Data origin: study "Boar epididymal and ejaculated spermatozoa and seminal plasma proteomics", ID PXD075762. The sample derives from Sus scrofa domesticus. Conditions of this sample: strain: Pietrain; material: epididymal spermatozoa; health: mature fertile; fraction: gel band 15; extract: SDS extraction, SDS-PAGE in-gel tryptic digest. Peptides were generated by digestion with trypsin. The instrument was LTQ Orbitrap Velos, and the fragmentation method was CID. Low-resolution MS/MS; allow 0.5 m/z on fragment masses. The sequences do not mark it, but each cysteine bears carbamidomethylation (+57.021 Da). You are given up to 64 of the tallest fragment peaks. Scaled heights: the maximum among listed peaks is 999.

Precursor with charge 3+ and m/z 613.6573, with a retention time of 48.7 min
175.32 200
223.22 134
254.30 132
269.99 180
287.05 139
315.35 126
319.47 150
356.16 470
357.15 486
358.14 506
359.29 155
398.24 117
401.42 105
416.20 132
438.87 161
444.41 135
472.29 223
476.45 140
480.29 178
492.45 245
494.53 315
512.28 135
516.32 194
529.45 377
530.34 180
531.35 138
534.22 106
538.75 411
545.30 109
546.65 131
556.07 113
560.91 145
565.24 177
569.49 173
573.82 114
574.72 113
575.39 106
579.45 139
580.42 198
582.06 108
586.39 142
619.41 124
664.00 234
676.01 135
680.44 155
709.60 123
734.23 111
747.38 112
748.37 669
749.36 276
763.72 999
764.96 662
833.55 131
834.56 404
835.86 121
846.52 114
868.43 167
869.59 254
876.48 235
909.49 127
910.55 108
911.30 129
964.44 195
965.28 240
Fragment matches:
m/z 175.32: y1+
m/z 401.42: y3+
m/z 529.45: y4+
m/z 834.56: y7+
m/z 546.65: y9++
m/z 254.30: b2+
m/z 472.29: b4+
m/z 619.41: b5+
m/z 748.37: b6+
m/z 876.48: b7+
m/z 438.87: b7++
m/z 538.75: b9++
m/z 494.53: b8-H2O++ or y12-H2O+++
m/z 530.34: y4+ 13C
m/z 749.36: b6+ 13C
Ranked matches:
1. RPSMFEKEAYAQILR: 99%
Monoisotopic mass: 1837.9509 Da | Error: -0.4 ppm | Intensity explained: 29% | Order not shown by the fragments: R1-P2, S3-M4, Y10-A11